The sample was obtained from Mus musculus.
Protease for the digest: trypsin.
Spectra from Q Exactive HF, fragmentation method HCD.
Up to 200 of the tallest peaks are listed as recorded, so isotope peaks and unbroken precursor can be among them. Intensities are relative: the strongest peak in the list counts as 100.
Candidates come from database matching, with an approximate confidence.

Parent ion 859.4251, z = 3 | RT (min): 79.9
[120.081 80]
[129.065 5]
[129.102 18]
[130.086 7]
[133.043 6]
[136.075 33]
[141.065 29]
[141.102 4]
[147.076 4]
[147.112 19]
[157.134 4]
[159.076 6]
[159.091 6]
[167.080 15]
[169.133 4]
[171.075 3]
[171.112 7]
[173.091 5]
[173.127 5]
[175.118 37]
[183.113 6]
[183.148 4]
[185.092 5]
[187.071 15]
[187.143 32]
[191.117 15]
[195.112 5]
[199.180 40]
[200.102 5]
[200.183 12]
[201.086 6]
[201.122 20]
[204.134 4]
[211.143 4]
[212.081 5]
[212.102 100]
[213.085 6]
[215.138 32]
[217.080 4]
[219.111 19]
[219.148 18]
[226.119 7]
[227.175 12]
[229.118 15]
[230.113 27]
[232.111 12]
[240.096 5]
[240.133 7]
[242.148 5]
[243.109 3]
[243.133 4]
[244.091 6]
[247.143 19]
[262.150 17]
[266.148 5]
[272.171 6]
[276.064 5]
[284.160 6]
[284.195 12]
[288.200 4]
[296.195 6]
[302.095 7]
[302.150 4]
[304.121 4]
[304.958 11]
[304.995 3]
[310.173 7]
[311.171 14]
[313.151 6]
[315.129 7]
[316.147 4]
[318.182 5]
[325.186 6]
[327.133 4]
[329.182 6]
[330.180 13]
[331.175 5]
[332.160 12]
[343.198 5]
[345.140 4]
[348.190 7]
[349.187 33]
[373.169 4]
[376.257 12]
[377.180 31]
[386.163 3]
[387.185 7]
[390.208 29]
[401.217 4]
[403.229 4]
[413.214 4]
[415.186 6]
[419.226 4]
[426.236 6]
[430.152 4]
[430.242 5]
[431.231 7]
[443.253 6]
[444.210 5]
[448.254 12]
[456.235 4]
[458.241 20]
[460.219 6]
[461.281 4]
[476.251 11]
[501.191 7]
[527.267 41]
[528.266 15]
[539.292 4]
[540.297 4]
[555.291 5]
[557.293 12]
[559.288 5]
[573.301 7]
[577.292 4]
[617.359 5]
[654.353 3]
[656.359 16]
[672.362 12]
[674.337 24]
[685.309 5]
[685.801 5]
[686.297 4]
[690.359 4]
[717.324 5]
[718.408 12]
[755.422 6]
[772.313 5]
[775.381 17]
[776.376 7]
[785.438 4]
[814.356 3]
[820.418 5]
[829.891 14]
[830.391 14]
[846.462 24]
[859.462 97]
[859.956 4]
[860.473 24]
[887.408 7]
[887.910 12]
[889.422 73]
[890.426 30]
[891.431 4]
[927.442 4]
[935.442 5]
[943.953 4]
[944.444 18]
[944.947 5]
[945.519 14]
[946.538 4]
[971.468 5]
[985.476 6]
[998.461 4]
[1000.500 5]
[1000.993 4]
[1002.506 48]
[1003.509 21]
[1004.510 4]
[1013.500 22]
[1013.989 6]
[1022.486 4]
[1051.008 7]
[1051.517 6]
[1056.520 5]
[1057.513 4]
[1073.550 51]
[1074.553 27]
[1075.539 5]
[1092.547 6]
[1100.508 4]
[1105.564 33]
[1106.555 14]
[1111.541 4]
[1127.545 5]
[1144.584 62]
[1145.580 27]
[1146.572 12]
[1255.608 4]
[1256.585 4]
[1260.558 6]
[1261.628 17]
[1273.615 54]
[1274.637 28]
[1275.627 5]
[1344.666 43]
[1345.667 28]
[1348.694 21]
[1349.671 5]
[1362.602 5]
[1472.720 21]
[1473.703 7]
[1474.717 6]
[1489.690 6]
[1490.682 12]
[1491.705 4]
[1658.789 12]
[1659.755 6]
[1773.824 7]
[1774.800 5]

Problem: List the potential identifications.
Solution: GTAFVTLLN(+0.98)GEQAEAAINTFHQSR
Confidence: high

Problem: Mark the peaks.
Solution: immonium F 120.08; b2-H2O 141.07; b2 159.08; TA internal 173.09; VT-CO internal 173.13; y1 175.12; VT-H2O internal 183.11; GE internal 187.07; TL-CO internal 187.14; AF-CO internal 191.12; LL-CO internal 199.18; QA internal 200.10; LL-CO internal iso1 200.18; AE internal 201.09; VT internal 201.12; b3-H2O 212.10; TL internal 215.14; AF internal 219.11; FV-CO internal 219.15; LL internal 227.18; LN(+0.98) internal 229.12; b3 230.11; FV internal 247.14; y2 262.15; N(+0.98)GE internal 302.10; INT-H2O internal 311.17; GEQ internal 315.13; AFV internal 318.18; INT internal 329.18; FVT-H2O internal 330.18; FVT internal 348.19; a4 349.19; b4 377.18; GEQA internal 386.16; y3 390.21; TAFV internal 419.23; N(+0.98)GEQ internal 430.15; a5 448.25; b5-H2O 458.24; b5 476.25; y4 527.27; y4 iso1 528.27; b6-H2O 559.29; b6 577.29; b7-H2O 672.36; y5 674.34; y6 775.38; y15++ 829.89; y15++ iso1 830.39; y16++ 887.41; y16++ iso1 887.91; y7 889.42; y7 iso1 890.43; y7 iso2 891.43; y17-NH3++ 935.44; y17++ 943.95; y8-NH3 985.48; y18++ 1000.50; y18++ iso1 1000.99; y8 1002.51; y8 iso1 1003.51; y8 iso2 1004.51; y19++ 1051.01; y19++ iso1 1051.52; y9-NH3 1056.52; y9 1073.55; y9 iso1 1074.55; y10-NH3 1127.55; y10 1144.58; y10 iso1 1145.58; y11-H2O 1255.61; y11-NH3 1256.59; y11 1273.62; y12 1344.67; y12 iso1 1345.67; y13 1472.72; y15 1658.79; y16 1773.82

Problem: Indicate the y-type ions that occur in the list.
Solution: y1, y2, y3, y4, y5, y6, y7, y8, y9, y10, y11, y12, y13, y15, y16, y17, y18 and y19.

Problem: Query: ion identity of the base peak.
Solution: The peak at m/z 212.102 is the ion b3-H2O, which here means the first 3 residues (GTA), charge 1+ after loss of water.

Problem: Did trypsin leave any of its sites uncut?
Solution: Zero.